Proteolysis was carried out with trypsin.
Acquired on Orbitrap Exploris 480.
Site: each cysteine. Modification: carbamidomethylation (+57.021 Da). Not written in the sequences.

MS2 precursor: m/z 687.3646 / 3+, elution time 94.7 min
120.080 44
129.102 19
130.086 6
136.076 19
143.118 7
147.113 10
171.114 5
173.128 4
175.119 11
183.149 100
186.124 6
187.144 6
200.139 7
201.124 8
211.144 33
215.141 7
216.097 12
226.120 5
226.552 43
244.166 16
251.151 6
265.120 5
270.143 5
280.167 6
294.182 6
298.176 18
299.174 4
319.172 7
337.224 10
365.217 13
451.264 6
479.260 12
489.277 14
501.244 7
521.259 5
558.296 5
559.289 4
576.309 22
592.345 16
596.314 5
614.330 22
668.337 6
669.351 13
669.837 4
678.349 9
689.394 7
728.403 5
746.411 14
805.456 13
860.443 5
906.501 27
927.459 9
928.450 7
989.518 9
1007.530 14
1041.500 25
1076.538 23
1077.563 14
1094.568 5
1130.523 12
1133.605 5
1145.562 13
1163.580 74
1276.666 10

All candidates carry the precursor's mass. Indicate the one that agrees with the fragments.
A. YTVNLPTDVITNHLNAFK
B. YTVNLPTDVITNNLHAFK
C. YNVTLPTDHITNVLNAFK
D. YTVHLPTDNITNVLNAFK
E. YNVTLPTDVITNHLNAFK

D, sequence YTVHLPTDNITNVLNAFK.

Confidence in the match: confident, 99%
Marked peaks:
imm(F) 120.080
y1-H2O+ 129.102
y1-NH3+ 130.086
imm(Y) 136.076
y1+ 147.113
b2+ 265.120
y2+ 294.182
int. LNA 299.174
y3+ 365.217
int. TVHL 451.264
y4+ 479.260
b4+ 501.244
b9++ 521.259
y5+ 592.345
b5-H2O+ 596.314
b5+ 614.330
y7+ 805.456
y8+ 906.501
b8+ 927.459
b9+ 1041.500